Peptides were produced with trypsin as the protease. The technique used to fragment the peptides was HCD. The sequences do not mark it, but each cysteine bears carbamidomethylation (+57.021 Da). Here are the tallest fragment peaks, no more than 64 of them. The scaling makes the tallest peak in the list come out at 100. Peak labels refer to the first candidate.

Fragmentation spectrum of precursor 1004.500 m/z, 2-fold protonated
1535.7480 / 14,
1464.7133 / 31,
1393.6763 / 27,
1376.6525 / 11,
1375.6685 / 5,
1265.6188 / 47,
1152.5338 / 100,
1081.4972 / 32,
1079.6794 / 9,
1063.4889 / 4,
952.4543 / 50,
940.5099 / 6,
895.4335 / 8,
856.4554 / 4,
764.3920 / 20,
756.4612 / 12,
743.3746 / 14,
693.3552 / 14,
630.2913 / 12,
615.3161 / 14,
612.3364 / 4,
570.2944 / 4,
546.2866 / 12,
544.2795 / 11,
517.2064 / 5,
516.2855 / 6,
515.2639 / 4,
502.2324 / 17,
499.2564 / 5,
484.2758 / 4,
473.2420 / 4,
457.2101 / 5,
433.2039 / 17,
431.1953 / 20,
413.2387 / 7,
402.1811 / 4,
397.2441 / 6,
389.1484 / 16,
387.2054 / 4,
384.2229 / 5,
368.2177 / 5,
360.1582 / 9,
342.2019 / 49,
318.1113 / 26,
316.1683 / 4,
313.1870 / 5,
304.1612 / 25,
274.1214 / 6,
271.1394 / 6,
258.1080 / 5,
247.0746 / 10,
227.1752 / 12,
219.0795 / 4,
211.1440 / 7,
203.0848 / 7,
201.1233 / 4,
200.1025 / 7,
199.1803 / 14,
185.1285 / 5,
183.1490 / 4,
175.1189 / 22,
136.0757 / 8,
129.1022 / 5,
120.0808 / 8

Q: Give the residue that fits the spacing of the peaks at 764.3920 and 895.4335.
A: The gap equals 131.0415 and corresponds to methionine (M), which has a residue mass of 131.0405.

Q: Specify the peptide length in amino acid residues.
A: A total of 18 residues.

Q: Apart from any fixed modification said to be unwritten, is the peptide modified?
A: The answer is no.

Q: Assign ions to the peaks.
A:
- 120.0808: imm. F
- 175.1189: y_1+
- 185.1285: IA internal
- 199.1803: a_2+
- 200.1025: AQ internal
- 203.0848: MA internal
- 219.0795: DM-CO internal
- 227.1752: b_2+
- 247.0746: DM internal
- 258.1080: AEG internal
- 271.1394: AAQ internal
- 274.1214: MAA internal
- 304.1612: y_2+
- 313.1870: AQI internal
- 318.1113: DMA internal
- 342.2019: b_3+
- 360.1582: LDM internal
- 384.2229: AAQI internal
- 389.1484: DMAA internal
- 402.1811: MAAQ internal
- 431.1953: LDMA internal
- 433.2039: y_3+
- 473.2420: b_4+
- 516.2855: a_5+
- 544.2795: b_5+
- 546.2866: y_4+
- 615.3161: b_6+
- 693.3552: y_5+
- 743.3746: b_7+
- 764.3920: y_6+
- 856.4554: b_8+
- 895.4335: y_7+
- 952.4543: y_8+
- 1063.4889: y_9-H2O+
- 1081.4972: y_9+
- 1152.5338: y_10+
- 1265.6188: y_11+
- 1375.6685: y_12-H2O+
- 1376.6525: y_12-NH3+
- 1393.6763: y_12+
- 1464.7133: y_13+
- 1535.7480: y_14+

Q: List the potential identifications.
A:
- LLDMAAQIAEGMAFIEER - 0.99